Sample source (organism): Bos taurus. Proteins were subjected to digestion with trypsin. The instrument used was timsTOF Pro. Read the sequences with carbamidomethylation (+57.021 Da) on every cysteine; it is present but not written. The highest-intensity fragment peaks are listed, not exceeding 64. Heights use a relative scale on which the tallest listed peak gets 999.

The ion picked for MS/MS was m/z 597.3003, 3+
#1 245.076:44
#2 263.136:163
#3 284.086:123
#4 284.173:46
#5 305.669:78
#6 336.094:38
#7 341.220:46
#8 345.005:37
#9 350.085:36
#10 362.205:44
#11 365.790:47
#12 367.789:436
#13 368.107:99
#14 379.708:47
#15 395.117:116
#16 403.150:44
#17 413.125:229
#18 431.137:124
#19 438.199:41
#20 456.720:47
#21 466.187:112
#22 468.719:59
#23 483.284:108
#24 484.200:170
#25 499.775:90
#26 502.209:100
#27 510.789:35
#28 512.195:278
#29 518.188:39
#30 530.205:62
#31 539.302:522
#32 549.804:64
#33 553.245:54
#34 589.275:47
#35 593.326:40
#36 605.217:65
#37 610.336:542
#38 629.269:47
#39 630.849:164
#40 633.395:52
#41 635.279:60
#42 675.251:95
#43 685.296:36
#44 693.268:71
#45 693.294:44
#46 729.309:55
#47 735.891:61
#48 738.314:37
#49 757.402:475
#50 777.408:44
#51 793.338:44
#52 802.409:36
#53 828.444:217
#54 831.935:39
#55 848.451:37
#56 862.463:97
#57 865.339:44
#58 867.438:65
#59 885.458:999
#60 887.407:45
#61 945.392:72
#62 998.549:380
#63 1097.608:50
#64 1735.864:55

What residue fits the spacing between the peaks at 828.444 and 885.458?
The two peaks differ by 57.014; this matches glycine (G), residue mass 57.021.

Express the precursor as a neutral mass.
1788.879 Da = 3 × (m/z − 1.00728).

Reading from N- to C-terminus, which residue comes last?
Arginine, R.

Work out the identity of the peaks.
- DE internal, 245.076
- VY internal, 263.136
- b3-H2O+, 284.086
- y6++, 305.669
- VYV internal, 362.205
- b4-H2O+, 413.125
- b4+, 431.137
- y10++, 499.775
- a5+, 502.209
- b5-H2O+, 512.195
- b5+, 530.205
- y5+, 539.302
- y6+, 610.336
- y12++, 630.849
- b6-H2O+, 675.251
- b6+, 693.268
- y14-H2O++, 735.891
- y7+, 757.402
- y15++, 802.409
- y8+, 828.444
- y9+, 885.458
- b8-H2O+, 887.407
- y10+, 998.549
- y11+, 1097.608

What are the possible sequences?
EGDEVYVLGAFAGLHGR - 99%

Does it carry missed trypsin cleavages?
There are none.

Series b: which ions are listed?
b4, b5 and b6.